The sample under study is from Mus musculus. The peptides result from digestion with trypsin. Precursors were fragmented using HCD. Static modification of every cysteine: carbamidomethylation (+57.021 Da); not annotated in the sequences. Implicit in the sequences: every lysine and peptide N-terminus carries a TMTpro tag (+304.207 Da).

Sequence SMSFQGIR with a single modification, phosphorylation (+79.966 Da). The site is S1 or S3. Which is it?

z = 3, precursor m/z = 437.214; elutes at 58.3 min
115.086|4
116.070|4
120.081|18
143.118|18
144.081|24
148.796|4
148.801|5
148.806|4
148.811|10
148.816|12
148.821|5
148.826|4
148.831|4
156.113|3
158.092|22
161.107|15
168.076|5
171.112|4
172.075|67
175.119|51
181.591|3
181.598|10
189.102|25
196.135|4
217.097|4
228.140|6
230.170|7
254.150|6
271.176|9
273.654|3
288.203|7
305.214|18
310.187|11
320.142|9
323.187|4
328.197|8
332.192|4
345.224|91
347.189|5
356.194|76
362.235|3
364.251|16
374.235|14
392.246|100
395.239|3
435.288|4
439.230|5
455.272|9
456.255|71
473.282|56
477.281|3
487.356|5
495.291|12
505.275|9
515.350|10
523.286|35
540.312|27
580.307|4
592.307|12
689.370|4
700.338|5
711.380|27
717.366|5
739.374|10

b1 at 392.246 and b2 at 523.286: consistent with S3, not with S1. Modified at S3: SMS[Phospho]FQGIR.

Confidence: secure
Ions assigned:
175.12	y1
288.20	y2
345.22	y3
473.28	y4
392.25	b1
523.29	b2
158.09	y1-NH3
271.18	y2-NH3
328.20	y3-NH3
455.27	y4-H2O
456.26	y4-NH3
689.37	y6-H3PO4
505.28	b2-H2O
592.31	b3-H3PO4
739.37	b4-H3PO4
364.25	a1
495.29	a2
143.12	internal GI-CO
171.11	internal GI
120.08	imm F
305.21	tag ion